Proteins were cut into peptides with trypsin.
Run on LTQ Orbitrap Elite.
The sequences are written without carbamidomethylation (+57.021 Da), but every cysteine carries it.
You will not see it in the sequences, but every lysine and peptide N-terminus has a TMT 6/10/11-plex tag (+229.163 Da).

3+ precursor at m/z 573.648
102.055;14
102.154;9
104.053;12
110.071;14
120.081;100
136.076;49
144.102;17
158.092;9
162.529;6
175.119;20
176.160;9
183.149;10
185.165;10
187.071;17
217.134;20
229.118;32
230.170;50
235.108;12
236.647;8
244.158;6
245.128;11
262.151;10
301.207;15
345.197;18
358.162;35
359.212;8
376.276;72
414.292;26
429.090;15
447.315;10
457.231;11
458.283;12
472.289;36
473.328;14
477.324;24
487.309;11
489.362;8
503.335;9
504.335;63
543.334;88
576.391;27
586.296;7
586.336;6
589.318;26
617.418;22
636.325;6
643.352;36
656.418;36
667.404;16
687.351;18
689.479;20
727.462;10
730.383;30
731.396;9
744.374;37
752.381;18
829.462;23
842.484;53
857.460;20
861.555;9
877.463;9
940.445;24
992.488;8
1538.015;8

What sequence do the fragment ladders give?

A neutral mass of 1717.922 Da follows from the precursor at m/z 573.648 with charge 3+.

The y ions, taken from the C-terminus, build up from water plus a proton (19.018):
y1 175.119: +156.101 = R
y2 262.151: +87.032 = S
y4 472.289: +210.138 = a gap that may be L/I + P (this step gives no order)
y5 586.336: +114.047 = N
y6 643.352: +57.016 = G
y7 730.383: +87.031 = S
y8 877.463: +147.080 = F
y9 992.488: +115.025 = D
How far from the last y ion to MH+? 726.44 = a gap that this step does not resolve

b series, N-terminal residue first, counted from a proton (1.007):
b1 301.207: +300.200 = A with the terminal +229.16
b2 414.292: +113.085 = L/I
b3 543.334: +129.042 = E
b4 656.418: +113.084 = L/I
b5 727.462: +71.044 = A
b6 842.484: +115.022 = D

Reading, N- to C-terminus: ALELADFSGN[210.138 Da]SR (unresolved stretches are given as masses). Each L may be isoleucine.

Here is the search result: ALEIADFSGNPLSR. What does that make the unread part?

The gap of 210.138 is PL, calculated 210.137.
Peptide mass: 1717.920 Da (calculated).

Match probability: 0.99
Peak annotations: 102.055 = Imm-E; 120.081 = Imm-F; 158.092 = y1-NH3; 175.119 = y1; 230.170 = cleaved tag; 236.647 = y4^2; 245.128 = y2-NH3; 262.151 = y2; 301.207 = b1; 414.292 = b2; 472.289 = y4; 543.334 = b3; 586.336 = y5; 643.352 = y6; 656.418 = b4; 727.462 = b5; 730.383 = y7; 842.484 = b6; 877.463 = y8; 992.488 = y9